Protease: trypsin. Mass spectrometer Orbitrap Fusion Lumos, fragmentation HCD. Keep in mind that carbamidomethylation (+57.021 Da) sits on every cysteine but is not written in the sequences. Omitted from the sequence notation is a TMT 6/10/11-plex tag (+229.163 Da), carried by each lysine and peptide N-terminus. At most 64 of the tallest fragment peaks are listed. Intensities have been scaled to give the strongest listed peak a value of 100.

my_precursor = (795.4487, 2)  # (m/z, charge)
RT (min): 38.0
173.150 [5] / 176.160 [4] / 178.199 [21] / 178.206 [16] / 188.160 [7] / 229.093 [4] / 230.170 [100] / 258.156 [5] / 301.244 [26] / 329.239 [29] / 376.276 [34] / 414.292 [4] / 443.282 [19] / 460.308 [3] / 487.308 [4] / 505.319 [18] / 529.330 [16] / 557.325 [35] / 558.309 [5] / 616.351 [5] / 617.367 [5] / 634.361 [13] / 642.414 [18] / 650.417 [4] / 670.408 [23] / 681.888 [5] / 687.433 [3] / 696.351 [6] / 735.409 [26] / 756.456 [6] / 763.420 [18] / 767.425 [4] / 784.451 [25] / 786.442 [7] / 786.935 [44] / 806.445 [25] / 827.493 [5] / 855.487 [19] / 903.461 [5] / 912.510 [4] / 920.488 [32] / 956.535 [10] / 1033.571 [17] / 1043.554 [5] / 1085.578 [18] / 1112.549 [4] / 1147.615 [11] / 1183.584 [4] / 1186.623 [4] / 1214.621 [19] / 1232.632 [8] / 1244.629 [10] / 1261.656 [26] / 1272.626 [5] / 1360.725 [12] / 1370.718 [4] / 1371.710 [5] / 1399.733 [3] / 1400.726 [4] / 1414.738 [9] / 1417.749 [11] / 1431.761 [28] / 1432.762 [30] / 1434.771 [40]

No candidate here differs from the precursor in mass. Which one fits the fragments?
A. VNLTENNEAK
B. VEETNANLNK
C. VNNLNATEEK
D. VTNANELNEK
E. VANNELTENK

Result: C, VNNLNATEEK. Number of matched b and y ions: 7 for A, 4 for B, 18 for C, 6 for D and 4 for E.

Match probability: 0.99
Fragment annotation: 376.276 = y1 | 505.319 = y2 | 634.361 = y3 | 735.409 = y4 | 806.445 = y5 | 920.488 = y6 | 1033.571 = y7 | 1147.615 = y8 | 1261.656 = y9 | 329.239 = b1 | 443.282 = b2 | 557.325 = b3 | 670.408 = b4 | 784.451 = b5 | 855.487 = b6 | 956.535 = b7 | 1085.578 = b8 | 1214.621 = b9 | 487.308 = y2-H2O | 616.351 = y3-H2O | 903.461 = y6-NH3 | 1244.629 = y9-NH3 | 767.425 = b5-NH3 | 301.244 = a1 | 529.330 = a3 | 642.414 = a4 | 756.456 = a5 | 827.493 = a6 | 1186.623 = a9 | 786.442 = p-H2O++ | 786.935 = p-NH3++ | 229.093 = int(NN) | 230.170 = cleaved tag